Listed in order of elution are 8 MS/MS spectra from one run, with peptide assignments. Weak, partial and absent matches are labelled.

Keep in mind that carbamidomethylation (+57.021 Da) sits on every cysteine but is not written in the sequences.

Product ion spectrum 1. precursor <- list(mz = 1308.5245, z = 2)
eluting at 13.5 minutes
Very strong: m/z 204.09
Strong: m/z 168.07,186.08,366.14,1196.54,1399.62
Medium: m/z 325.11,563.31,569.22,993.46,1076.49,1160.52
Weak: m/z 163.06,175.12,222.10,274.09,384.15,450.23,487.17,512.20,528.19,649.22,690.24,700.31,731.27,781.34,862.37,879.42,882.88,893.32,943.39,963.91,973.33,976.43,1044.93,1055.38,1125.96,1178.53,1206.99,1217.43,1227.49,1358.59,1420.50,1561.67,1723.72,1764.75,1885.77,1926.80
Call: NNSDISSTR plus an N-glycan near 1623 Da; its composition is open
Estimated probability: 0.90
Runners-up: none
Identified fragments:
168.07 oxonium HexNAc-2H2O
175.12 y1
186.08 oxonium HexNAc-H2O
204.09 oxonium HexNAc
366.14 oxonium HexHexNAc
450.23 y4
528.19 oxonium Hex2HexNAc
563.31 y5
700.31 Y2++
781.34 Y3++
862.37 Y4++
879.42 y8
943.39 Y5++
993.46 Y0
1196.54 Y1
1399.62 Y2
1561.67 Y3
1723.72 Y4
1885.77 Y5

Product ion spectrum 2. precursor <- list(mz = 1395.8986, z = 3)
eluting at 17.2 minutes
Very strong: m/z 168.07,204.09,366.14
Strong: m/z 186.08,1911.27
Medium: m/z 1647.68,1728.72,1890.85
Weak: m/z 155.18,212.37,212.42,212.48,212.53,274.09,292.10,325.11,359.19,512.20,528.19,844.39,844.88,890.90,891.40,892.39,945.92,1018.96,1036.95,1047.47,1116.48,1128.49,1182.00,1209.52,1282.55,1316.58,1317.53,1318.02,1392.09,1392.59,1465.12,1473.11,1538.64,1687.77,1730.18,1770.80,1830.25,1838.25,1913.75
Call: NASVSISHNSCTAPDK, glycosylated (about 2497 Da of glycan, composition uncertain), taking the precursor as the M+1 isotope peak
Estimated probability: 0.90
Runners-up: none
Identified fragments:
168.07 oxonium HexNAc-2H2O
186.08 oxonium HexNAc-H2O
204.09 oxonium HexNAc
274.09 oxonium NeuAc-H2O
292.10 oxonium NeuAc
359.19 y3
366.14 oxonium HexHexNAc
512.20 oxonium HexHexNAcFuc
528.19 oxonium Hex2HexNAc
844.39 Y0++
844.88 Y0++ isotope
892.39 y8
945.92 Y1++
1018.96 Y1+Fuc++
1047.47 Y2++
1116.48 y10
1128.49 Y3++
1209.52 Y4++
1316.58 y12
1687.77 Y0
1890.85 Y1

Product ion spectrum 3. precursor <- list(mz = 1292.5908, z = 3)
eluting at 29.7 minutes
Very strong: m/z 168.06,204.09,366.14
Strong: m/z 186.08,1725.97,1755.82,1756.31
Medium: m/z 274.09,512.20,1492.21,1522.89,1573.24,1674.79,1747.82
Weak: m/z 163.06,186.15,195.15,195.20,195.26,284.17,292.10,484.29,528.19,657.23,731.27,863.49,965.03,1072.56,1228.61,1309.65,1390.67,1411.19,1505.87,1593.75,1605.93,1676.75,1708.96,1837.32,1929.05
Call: not identified

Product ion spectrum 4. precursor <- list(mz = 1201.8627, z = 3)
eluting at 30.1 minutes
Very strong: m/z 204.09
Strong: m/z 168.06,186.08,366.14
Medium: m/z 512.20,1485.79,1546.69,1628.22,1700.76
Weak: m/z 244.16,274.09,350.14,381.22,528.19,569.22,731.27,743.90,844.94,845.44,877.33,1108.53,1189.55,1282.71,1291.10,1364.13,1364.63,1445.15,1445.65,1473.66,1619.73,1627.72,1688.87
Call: AEFNITLIHPK plus an N-glycan near 2321 Da; its composition is open
Estimated probability: 0.90
Runners-up: none
Identified fragments:
168.06 oxonium HexNAc-2H2O
186.08 oxonium HexNAc-H2O
204.09 oxonium HexNAc
244.16 y2
366.14 oxonium HexHexNAc
381.22 y3
512.20 oxonium HexHexNAcFuc
528.19 oxonium Hex2HexNAc
844.94 Y2++
845.44 Y2++ isotope
1282.71 Y0
1485.79 Y1
1688.87 Y2

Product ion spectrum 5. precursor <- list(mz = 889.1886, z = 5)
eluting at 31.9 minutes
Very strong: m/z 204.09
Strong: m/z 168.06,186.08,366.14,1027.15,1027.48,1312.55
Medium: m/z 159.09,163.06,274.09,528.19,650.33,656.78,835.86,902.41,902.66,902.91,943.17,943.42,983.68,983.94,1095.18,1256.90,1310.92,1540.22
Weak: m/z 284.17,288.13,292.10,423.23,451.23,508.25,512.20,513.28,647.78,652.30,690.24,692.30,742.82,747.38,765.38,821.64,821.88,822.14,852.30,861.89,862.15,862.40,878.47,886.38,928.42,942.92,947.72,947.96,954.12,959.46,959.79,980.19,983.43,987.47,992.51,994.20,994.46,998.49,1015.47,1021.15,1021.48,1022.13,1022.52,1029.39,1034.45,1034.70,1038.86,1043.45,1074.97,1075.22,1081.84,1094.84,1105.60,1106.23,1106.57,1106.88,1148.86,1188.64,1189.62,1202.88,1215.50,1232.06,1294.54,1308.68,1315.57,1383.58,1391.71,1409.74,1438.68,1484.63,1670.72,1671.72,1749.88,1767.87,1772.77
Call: AEIHGGSLINLTWTAPGDDYDHGTAHK, glycosylated (about 1566 Da of glycan, composition uncertain)
Estimated probability: 0.90
Runners-up: none
Identified fragments:
159.09 Imm-W
168.06 oxonium HexNAc-2H2O
186.08 oxonium HexNAc-H2O
204.09 oxonium HexNAc
284.17 y2
288.13 internal-TW
366.14 oxonium HexHexNAc
423.23 a4
451.23 b4
508.25 b5
512.20 oxonium HexHexNAcFuc
513.28 y5
528.19 oxonium Hex2HexNAc
647.78 y12-H2O++
650.33 y6
652.30 b7
656.78 y12++
692.30 y13++
742.82 y14++
765.38 b8
835.86 y15++
861.89 Y3++++
862.15 Y3++++ isotope
862.40 Y3++++ 2nd isotope
878.47 b9
886.38 y16++
902.41 Y4++++
902.66 Y4++++ isotope
902.91 Y4++++ 2nd isotope
928.42 y8
942.92 y17++
959.46 Y0+++
959.79 Y0+++ isotope
992.51 b10
1027.15 Y1+++
1027.48 Y1+++ isotope
1043.45 y9
1094.84 Y2+++
1095.18 Y2+++ isotope
1105.60 b11
1148.86 Y3+++
1188.64 b12-H2O
1189.62 b12-NH3
1202.88 Y4+++
1215.50 y11
1256.90 Y5+++
1294.54 y12-H2O
1312.55 y12
1383.58 y13
1438.68 Y0++
1484.63 y14
1540.22 Y1++
1670.72 y15
1671.72 y15 isotope

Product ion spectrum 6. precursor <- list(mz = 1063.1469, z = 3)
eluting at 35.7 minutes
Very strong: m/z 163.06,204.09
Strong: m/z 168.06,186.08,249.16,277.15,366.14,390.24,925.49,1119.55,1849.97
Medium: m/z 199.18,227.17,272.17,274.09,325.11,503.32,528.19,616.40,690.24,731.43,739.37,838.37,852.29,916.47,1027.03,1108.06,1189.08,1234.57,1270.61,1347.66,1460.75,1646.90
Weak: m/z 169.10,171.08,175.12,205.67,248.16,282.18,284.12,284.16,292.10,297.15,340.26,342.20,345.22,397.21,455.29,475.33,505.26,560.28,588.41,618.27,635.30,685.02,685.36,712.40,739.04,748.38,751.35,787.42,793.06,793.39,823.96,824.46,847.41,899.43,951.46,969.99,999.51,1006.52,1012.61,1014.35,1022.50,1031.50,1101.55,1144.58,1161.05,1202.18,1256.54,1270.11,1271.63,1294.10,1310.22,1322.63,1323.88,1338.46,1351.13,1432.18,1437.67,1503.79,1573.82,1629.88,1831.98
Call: YIIILDPAISGNETK with an N-glycan of about 1541 Da, composition not settled
Estimated probability: 0.90
Runners-up: none
Identified fragments:
168.06 oxonium HexNAc-2H2O
169.10 internal-PA
186.08 oxonium HexNAc-H2O
199.18 internal-II-CO
204.09 oxonium HexNAc
227.17 internal-II
248.16 y2
249.16 a2
277.15 b2
282.18 internal-PAI
284.12 internal-DPA
340.26 internal-III
342.20 internal-ILD
366.14 oxonium HexHexNAc
390.24 b3
397.21 internal-LDPA
455.29 internal-IILD
475.33 a4
503.32 b4
528.19 oxonium Hex2HexNAc
588.41 a5
616.40 b5
618.27 y6-NH3
635.30 y6
685.02 Y2+++
685.36 Y2+++ isotope
731.43 b6
739.04 Y3+++
739.37 Y3+++ isotope
748.38 y7
793.06 Y4+++
793.39 Y4+++ isotope
823.96 Y0++
824.46 Y0++ isotope
916.47 y9
925.49 Y1++
1012.61 b9
1027.03 Y2++
1031.50 y10
1108.06 Y3++
1144.58 y11
1189.08 Y4++
1270.11 Y5++
1270.61 Y5++ isotope
1646.90 Y0
1849.97 Y1

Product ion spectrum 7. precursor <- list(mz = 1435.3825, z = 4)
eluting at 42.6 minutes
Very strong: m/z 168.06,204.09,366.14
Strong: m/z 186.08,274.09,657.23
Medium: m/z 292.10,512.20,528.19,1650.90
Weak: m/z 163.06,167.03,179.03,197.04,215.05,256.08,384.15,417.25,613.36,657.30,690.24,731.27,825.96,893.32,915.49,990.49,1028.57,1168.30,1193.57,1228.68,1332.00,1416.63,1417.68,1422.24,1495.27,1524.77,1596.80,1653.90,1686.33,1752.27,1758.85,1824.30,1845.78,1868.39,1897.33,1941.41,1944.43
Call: SNYTPITNVPPEVTVLTNSPVELR, glycosylated (about 3098 Da of glycan, composition uncertain)
Estimated probability: 0.90
Runners-up: none
Identified fragments:
168.06 oxonium HexNAc-2H2O
186.08 oxonium HexNAc-H2O
204.09 oxonium HexNAc
274.09 oxonium NeuAc-H2O
292.10 oxonium NeuAc
366.14 oxonium HexHexNAc
417.25 y3
512.20 oxonium HexHexNAcFuc
528.19 oxonium Hex2HexNAc
613.36 y5
657.23 oxonium HexHexNAcNeuAc
825.96 y15++
915.49 y8
990.49 b9
1028.57 y9
1228.68 y11
1422.24 Y1++
1495.27 Y1+Fuc++
1596.80 Y2+Fuc++
1650.90 y15

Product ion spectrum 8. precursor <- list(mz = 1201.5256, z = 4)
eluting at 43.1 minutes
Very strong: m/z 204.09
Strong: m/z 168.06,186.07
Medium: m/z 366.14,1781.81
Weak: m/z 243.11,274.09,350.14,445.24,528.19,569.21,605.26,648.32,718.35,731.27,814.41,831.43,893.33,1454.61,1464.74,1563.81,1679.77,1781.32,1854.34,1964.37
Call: NQNTFLLTTFANVVNVCGNPNMTCPSNK carrying about 1648 Da of N-glycan of unsettled composition
Estimated probability: 0.90
Runners-up: none
Identified fragments:
168.06 oxonium HexNAc-2H2O
186.07 oxonium HexNAc-H2O
204.09 oxonium HexNAc
243.11 b2
366.14 oxonium HexHexNAc
445.24 y4
528.19 oxonium Hex2HexNAc
605.26 b5
718.35 b6
814.41 b7-NH3
831.43 b7
1464.74 b13
1563.81 b14
1679.77 Y1++
1781.32 Y2++
1781.81 Y2++ isotope
1854.34 Y2+Fuc++

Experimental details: For digestion, trypsin was used. Tandem mass spectra were obtained by HCD.